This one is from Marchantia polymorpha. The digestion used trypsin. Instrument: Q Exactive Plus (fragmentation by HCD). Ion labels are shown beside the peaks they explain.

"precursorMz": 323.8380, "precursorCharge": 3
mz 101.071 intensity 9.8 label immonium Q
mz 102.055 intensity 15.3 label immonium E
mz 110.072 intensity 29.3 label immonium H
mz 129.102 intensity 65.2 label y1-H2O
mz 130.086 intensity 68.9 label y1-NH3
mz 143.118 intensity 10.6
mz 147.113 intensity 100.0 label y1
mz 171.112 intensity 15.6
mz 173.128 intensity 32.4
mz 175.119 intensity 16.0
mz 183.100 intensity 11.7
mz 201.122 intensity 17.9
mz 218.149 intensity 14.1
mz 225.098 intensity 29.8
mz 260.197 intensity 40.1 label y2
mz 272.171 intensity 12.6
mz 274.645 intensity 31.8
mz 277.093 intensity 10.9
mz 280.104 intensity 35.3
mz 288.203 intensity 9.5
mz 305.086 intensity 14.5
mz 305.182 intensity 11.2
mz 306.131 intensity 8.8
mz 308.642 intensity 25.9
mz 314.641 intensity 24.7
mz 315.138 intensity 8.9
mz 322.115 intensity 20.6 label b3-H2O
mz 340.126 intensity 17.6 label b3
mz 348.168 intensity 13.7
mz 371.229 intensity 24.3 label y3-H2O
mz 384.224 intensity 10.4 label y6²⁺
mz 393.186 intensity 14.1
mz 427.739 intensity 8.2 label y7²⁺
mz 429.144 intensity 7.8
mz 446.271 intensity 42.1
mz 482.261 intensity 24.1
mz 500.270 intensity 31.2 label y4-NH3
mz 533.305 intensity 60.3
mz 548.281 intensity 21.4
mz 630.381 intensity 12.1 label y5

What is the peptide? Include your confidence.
{"DSHIQELK": 0.99}

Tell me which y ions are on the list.
y1, y2, y5, y6 and y7.

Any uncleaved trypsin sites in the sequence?
There are none.

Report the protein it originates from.
Enoyl reductase (ER) domain-containing protein (AXG93_4321s1030, A0A176VPZ6), residues 297 to 304 (not unique: other genes encoding it, 3).